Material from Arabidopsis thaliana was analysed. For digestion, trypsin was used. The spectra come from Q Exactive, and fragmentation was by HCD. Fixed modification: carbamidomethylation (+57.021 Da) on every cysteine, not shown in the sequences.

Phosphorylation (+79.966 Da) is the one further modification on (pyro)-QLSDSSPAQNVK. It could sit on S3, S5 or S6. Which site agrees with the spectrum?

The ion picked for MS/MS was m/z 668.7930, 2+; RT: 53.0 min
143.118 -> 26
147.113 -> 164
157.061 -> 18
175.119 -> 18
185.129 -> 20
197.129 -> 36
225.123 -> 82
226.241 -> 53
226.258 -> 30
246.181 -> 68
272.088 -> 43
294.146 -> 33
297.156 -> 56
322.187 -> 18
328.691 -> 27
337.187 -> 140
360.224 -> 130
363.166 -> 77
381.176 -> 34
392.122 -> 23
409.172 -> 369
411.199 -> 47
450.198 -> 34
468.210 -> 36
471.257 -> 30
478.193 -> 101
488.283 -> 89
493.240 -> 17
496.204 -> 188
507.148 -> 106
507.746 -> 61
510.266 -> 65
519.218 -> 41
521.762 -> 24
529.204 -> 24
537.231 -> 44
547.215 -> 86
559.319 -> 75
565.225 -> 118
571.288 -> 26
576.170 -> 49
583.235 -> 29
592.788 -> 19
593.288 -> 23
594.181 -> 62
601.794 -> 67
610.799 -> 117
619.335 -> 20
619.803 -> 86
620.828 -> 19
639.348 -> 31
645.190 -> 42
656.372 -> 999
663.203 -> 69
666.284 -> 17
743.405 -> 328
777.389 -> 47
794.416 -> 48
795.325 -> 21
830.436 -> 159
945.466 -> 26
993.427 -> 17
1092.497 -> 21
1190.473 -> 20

The modified site is S3, giving (pyro)-QLS(ph)DSSPAQNVK. b4 at 507.148, y8 at 830.436 and y9 at 945.466 can be matched with the modification on S3, but not with it on S5. Agreement with b4 at 507.148, y7 at 743.405 and y8 at 830.436 is found for S3 but not for S6.

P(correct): 0.99
Interpreted peaks: y1 (147.113); a2 (197.129); b2 (225.123); y2 (246.181); b3-98 (294.146); int PAQ (297.156); y6^2 (328.691); y3 (360.224); b3 (392.122); b4-98 (409.172); int PAQN (411.199); y4-17 (471.257); y4 (488.283); b5-98 (496.204); b4 (507.148); y10-98^2 (507.746); int PAQNV (510.266); y5 (559.319); b5-18 (576.170); b6-98 (583.235); b5 (594.181); p-98^2 (619.803); y6-17 (639.348); y6 (656.372); b6-18 (663.203); y7 (743.405); y8 (830.436); y9 (945.466); b10-98 (993.427); b11-98 (1092.497); b11 (1190.473)